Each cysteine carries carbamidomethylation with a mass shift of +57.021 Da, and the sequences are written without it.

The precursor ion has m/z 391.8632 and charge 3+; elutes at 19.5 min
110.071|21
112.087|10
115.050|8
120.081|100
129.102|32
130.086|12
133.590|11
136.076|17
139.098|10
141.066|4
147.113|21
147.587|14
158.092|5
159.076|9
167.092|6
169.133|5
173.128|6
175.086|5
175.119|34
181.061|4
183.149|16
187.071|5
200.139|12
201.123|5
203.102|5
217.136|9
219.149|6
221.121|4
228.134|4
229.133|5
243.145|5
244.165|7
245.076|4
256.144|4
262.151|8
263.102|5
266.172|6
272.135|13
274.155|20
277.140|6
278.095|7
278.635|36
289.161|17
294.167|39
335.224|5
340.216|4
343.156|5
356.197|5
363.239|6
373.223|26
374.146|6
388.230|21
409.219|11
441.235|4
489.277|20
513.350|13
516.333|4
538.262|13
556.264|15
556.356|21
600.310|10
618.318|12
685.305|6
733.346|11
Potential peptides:
#1 RHFDETVNR (prob. 99%)
Chemical formula: C49H76N18O16 | Monoisotopic mass: 1172.5687 Da | Mass error: -0.8 ppm | Intensity explained: 54% | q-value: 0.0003 | Protein: Dolichyl-diphosphooligosaccharide--protein glycosyltransferase subunit 1 (RPN1, A0AAA9TFB6) | Position in protein: 589-597 | Measured neutral mass: 1172.568 Da | Order not shown by the fragments: R1-H2
Matched peaks: 110.07 [imm(H)] | 112.09 [imm(R-NH3)] | 120.08 [imm(F)] | 147.59 [b2++] | 158.09 [y1-NH3+] | 173.13 [TV-CO internal] | 175.12 [y1+] | 201.12 [TV internal] | 221.12 [b3++] | 245.08 [DE internal] | 263.10 [FD internal] | 266.17 [a2+] | 272.14 [y2-NH3+] | 277.14 [b2-NH3+] | 278.64 [b4++] | 289.16 [y2+] | 294.17 [b2+] | 343.16 [b5++] | 388.23 [y3+] | 441.24 [b3+] | 489.28 [y4+] | 556.26 [b4+] | 600.31 [y5-H2O+] | 618.32 [y5+] | 685.31 [b5+] | 733.35 [y6+]

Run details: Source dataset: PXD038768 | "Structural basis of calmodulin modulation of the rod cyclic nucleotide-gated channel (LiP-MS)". The sample under study is from Bos taurus. Limited proteolysis coupled to mass spectrometry (LiP-MS) was used to map structural changes in the rod cyclic nucleotide-gated channel when it binds calmodulin, directly in native bovine rod outer segment membranes. Membrane suspensions were incubated with increasing amounts of calmodulin (0-3 ug) and briefly digested with proteinase K (LiP), or mock-treated with water as trypsin-only controls, in quadruplicates. Sample conditions: material: rod outer segment membranes. The proteins had been digested by trypsin. Spectra were recorded on Orbitrap Exploris 480 using HCD fragmentation.